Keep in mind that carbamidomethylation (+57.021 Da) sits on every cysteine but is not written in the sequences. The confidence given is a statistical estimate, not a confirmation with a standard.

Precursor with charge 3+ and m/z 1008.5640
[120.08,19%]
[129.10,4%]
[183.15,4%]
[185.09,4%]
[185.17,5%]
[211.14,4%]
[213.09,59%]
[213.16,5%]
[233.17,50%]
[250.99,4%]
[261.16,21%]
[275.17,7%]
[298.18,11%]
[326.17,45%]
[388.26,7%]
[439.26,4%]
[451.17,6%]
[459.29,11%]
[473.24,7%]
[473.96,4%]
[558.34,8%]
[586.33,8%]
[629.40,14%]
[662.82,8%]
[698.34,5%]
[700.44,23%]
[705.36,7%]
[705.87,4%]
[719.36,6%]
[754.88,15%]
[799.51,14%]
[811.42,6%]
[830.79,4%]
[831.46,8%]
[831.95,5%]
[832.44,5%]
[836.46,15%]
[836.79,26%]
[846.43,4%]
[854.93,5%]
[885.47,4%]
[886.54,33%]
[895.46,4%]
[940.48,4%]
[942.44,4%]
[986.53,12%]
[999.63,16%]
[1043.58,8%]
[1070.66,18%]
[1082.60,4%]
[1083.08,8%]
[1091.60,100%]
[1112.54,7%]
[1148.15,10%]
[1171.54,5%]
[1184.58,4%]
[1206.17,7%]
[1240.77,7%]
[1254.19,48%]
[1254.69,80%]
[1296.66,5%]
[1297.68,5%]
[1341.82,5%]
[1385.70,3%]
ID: QKLFPDIPIGYSGHETGIAISVAAVALGAK
Est. probability: 99%
PTMs: none
Formula: C139H223N35O40
Calculated monoisotopic mass: 3022.6492 Da
Error: +6.9 ppm
Intensity explained: 73%
Source protein: N-acetylneuraminate-9-phosphate synthase (NANS, Q9NR45)
Species: Homo sapiens
Observed mass: 3022.670 Da
Order not shown by the fragments: Q1-F4, P5-D6, P8-I9, G10-E15, G17-I18, A24-V25, G28-K30
Ions assigned:
1091.60  y23++
1254.69  b11-H2O
213.09  int(PD)
233.17  int(LF-CO)
1254.19  y26++
326.17  int(PDI)
886.54  y10
700.44  y8
261.16  int(LF)
120.08  immonium F
1070.66  y12
999.63  y11
629.40  y7
799.51  y9
986.53  y21++
459.29  y5
1148.15  y24++
1083.08  y23-NH3++
388.26  y4
275.17  y3
1240.77  y14
473.24  int(LFPD)
1341.82  y15
185.09  int(PD-CO)
211.14  int(IP)
129.10  y1-H2O
439.26  int(DIPI)
1082.60  y23-H2O++
183.15  int(IP-CO)

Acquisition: Organism of origin: Homo sapiens. Precursors were fragmented using HCD.